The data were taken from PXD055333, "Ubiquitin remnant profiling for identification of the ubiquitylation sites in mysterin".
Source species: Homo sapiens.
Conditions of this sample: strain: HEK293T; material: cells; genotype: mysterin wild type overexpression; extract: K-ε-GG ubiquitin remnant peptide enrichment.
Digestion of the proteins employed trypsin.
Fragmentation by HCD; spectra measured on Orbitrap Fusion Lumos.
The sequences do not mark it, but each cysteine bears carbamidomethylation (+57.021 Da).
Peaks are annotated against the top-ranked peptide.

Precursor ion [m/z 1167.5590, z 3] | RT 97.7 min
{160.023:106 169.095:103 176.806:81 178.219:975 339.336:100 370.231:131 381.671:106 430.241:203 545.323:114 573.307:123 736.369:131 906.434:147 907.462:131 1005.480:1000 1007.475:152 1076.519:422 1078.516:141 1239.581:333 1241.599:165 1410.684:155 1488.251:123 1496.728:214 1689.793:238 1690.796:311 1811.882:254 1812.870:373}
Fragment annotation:
y8	1005.48
y9	1076.52
y16 isotope	1812.87
y10	1239.58
b14 isotope	1690.80
y16	1811.88
b14	1689.79
y13	1496.73
y4	430.24
y16++	906.43
PAFSGL internal	573.31
Candidate peptides:
  LAK[+114.0429]EVGTSYGCYFVPAFSGLYAPYWEPSAR	0.60
  another sequence or form	0.40